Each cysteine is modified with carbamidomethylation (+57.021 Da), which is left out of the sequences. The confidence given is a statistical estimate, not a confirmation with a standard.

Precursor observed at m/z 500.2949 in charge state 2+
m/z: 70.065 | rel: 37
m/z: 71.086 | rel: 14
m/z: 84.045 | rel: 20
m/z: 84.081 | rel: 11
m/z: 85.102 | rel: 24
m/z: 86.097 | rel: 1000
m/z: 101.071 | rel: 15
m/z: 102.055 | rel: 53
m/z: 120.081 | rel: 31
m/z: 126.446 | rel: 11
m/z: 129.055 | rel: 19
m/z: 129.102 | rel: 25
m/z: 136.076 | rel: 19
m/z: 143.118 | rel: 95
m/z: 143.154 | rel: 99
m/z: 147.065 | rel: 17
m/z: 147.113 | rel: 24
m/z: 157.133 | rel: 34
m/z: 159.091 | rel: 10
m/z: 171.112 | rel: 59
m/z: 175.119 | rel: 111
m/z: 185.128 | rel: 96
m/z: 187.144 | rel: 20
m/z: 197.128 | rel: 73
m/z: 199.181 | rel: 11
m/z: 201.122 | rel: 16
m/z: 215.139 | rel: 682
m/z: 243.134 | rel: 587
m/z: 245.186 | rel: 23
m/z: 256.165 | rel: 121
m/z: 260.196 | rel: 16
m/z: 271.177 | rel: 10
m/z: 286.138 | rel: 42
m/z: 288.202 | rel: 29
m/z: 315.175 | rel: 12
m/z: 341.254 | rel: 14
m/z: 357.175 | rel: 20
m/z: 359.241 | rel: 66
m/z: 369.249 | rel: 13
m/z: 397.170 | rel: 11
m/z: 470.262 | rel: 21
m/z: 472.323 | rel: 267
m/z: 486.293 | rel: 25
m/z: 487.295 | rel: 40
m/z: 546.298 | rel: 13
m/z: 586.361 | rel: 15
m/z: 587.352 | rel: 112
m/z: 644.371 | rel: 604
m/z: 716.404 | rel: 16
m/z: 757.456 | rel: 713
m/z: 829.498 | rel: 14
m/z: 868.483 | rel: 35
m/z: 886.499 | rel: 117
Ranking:
- LEIGDLALR - 0.99
PTMs: none
Molecular formula: C44H78N12O14
Error: -0.8 ppm
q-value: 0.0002
Source protein: Guanylate kinase-like domain-containing protein (SMACR_02140, A0A8S8ZYM6)
Position in protein: 367-375
Species: Sordaria macrospora
Observed mass: 998.575 Da
Ions assigned:
| m/z | ion |
|---|---|
| 84.045 | immonium E-18 |
| 86.097 | immonium L/I |
| 102.055 | immonium E |
| 143.118 | internal IG-28 |
| 157.133 | internal LA-28 |
| 171.112 | internal IG |
| 175.119 | y1 |
| 185.128 | internal LA |
| 215.139 | a2 |
| 243.134 | b2 |
| 271.177 | y2-17 |
| 286.138 | internal IGD |
| 288.202 | y2 |
| 357.175 | internal GDLA |
| 359.241 | y3 |
| 472.323 | y4 |
| 587.352 | y5 |
| 644.371 | y6 |
| 757.456 | y7 |
| 868.483 | y8-18 |
| 886.499 | y8 |

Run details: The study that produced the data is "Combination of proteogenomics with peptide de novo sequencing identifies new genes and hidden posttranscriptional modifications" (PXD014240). Sampled organism(s): Sordaria macrospora. Conditions of this sample: strain: R19027 (wild type); genotype: wild type; genome: PRJNA391581; material: mycelium; time: 7 days; medium: BMM liquid medium; method: trypsin digestion, pH 8. For digestion, trypsin was used.